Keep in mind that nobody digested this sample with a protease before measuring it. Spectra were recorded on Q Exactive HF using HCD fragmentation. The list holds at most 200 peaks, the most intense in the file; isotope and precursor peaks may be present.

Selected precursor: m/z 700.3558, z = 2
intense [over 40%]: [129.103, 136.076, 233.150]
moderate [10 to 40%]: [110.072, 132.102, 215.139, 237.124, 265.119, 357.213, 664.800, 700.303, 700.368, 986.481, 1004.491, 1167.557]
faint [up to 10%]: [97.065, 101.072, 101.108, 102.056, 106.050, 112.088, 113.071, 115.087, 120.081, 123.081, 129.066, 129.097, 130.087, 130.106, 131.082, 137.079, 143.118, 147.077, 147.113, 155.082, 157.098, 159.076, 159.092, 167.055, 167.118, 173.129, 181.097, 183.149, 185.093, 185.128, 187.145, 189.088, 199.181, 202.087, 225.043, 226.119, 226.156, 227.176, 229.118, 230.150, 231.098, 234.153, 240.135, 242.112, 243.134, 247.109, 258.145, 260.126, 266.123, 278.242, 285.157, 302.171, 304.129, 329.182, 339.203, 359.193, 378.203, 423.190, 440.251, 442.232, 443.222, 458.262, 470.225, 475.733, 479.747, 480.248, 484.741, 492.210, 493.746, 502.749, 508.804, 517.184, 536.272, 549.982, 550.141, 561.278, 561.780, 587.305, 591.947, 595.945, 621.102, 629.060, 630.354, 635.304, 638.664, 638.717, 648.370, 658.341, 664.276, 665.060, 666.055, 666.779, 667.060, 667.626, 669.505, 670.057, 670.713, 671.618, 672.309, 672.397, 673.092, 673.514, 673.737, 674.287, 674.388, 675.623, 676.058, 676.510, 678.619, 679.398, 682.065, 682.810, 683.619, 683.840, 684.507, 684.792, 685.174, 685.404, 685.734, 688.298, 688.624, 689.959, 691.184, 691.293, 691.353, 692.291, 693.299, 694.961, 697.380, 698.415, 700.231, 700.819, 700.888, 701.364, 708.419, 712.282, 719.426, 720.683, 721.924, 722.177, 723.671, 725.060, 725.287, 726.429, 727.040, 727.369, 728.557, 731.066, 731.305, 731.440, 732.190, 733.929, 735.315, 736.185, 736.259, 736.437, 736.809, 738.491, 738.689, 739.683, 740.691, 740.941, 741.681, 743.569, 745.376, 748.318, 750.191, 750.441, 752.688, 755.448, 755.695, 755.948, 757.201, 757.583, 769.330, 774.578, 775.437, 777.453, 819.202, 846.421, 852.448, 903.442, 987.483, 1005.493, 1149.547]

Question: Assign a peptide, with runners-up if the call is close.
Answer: KEVTEASTGTYTL
Probability: 0.99
Other possibilities: none in contention

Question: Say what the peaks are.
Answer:
ion	m/z
y1	132.102
y2	233.150
b2	258.145
b3	357.213
b4	458.262
b5	587.305
b6	658.341
b7	745.376
b8	846.421
b9	903.442
b10	1004.491
b10^2	502.749
b11	1167.557
y2-H2O	215.139
y3-H2O	378.203
y5-H2O	536.272
b2-H2O	240.135
b3-H2O	339.203
b4-H2O	440.251
b7-H2O	727.369
b9-H2O^2	443.222
b10-H2O	986.481
b10-H2O^2	493.746
b11-H2O	1149.547
a1	101.108
a2	230.150
precursor-H2O^2	691.353
int. AST-H2O	242.112
int. AST	260.126
int. TGTY	423.190
E immonium	102.056
Y immonium	136.076
Y immonium iso1	137.079
y2 iso1	234.153
b10-H2O iso1	987.483
b10 iso1	1005.493

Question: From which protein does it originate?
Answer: Vascular endothelial growth factor receptor 3 (FLT4, P35916), residues 387 to 399.

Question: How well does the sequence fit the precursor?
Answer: The calculated m/z comes out at 700.3512, for an error of +6.6 ppm.

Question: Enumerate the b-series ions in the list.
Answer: b2, b3, b4, b5, b6, b7, b8, b9, b10 and b11.